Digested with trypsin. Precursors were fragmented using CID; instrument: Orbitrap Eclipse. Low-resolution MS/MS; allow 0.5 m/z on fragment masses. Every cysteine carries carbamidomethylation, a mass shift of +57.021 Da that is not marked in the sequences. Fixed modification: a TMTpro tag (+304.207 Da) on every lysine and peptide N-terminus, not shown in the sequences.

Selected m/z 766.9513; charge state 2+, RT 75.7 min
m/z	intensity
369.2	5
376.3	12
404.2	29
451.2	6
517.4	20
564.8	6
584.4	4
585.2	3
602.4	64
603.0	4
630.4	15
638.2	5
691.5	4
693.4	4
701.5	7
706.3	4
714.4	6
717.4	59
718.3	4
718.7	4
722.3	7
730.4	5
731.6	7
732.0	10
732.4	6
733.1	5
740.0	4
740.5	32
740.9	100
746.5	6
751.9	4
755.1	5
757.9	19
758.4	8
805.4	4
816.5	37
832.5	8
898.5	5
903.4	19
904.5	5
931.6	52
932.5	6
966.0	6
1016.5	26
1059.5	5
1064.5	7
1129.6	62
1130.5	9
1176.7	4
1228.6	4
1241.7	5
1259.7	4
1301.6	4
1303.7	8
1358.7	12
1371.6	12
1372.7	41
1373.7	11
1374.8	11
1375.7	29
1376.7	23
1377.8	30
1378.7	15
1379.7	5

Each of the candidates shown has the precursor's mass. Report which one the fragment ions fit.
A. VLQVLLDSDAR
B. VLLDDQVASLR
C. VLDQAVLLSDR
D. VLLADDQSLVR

D fits best. In terms of matched b and y ions, the counts are 5 for A, 7 for B, 7 for C and 15 for D.

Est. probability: 99%
Peak assignments:
y5: 602.4
y6: 717.4
y7: 832.5
y8: 903.4
y9: 1016.5
y10: 1129.6
b1: 404.2
b2: 517.4
b3: 630.4
b4: 701.5
b5: 816.5
b6: 931.6
b7: 1059.5
b9: 1259.7
b10: 1358.7
y3-18: 369.2
y5-18: 584.4
b9-18: 1241.7
a1: 376.3
parent-18(2+): 757.9
y6 iso1: 718.3
y8 iso1: 904.5
b6 iso1: 932.5
y10 iso1: 1130.5